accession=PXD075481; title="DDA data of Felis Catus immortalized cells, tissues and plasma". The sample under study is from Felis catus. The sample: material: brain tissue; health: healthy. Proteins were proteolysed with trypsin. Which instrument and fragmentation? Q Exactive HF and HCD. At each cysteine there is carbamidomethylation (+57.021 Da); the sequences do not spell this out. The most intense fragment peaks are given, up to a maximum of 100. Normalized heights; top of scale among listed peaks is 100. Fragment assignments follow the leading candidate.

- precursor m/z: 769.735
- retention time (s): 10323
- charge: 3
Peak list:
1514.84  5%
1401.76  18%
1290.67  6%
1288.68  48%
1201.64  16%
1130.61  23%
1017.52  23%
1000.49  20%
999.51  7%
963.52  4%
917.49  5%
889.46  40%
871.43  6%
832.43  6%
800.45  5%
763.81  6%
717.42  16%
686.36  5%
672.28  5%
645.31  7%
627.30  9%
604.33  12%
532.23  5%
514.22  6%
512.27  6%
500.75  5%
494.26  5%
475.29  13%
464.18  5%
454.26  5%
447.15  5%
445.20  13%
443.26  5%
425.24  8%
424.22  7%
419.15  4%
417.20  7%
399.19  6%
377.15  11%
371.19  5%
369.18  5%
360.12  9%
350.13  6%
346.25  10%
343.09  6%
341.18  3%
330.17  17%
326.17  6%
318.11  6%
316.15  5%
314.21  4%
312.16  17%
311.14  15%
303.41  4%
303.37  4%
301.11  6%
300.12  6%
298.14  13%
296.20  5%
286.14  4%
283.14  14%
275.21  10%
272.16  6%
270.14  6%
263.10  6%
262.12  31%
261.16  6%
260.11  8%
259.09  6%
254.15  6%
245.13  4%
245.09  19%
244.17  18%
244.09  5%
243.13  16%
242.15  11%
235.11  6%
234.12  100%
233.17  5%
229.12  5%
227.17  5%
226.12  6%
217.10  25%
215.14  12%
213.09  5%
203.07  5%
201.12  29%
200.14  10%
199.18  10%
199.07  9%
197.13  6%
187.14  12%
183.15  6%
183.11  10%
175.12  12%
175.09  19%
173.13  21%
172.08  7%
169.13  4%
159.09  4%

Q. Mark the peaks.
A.
275.21: y2
346.25: y3
475.29: y4
604.33: y5
717.42: y6
832.43: y7
889.46: y8
1017.52: y9
1130.61: y10
1201.64: y11
1288.68: y12
1401.76: y13
1514.84: y14
262.12: b2
377.15: b3
464.18: b4
1290.67: b12
999.51: y9-H2O
1000.49: y9-NH3
500.75: y9-NH3++
245.09: b2-NH3
360.12: b3-NH3
447.15: b4-NH3
234.12: a2
173.13: internal SL-CO
183.11: internal SL-H2O
199.18: internal LI-CO
200.14: internal AK
201.12: internal SL
203.07: internal DS
215.14: internal LE-CO
227.17: internal LI
229.12: internal DI
235.11: internal FD-CO
242.15: internal IQ
243.13: internal LE
254.15: internal ISA-H2O
259.09: internal EE
263.10: internal FD
272.16: internal ISA
286.14: internal GDI
296.20: internal SLI-H2O
298.14: internal DSL-H2O
301.11: internal QGD
312.16: internal SLE-H2O
314.21: internal SLI
316.15: internal DSL
330.17: internal SLE
350.13: internal FDS
417.20: internal SLES

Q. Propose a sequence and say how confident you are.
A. NFDSLESLISAIQGDIEEAKK
Estimated probability: 0.99

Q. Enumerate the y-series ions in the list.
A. y2, y3, y4, y5, y6, y7, y8, y9, y10, y11, y12, y13 and y14.

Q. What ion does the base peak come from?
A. m/z 234.12 is assigned as a2, that is, the first 2 residues (NF), charge 1+, minus CO.

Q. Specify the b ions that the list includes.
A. b2, b3, b4 and b12.

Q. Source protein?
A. riboflavin kinase (RFK, A0ABI7Y7V0), residues 115 to 135.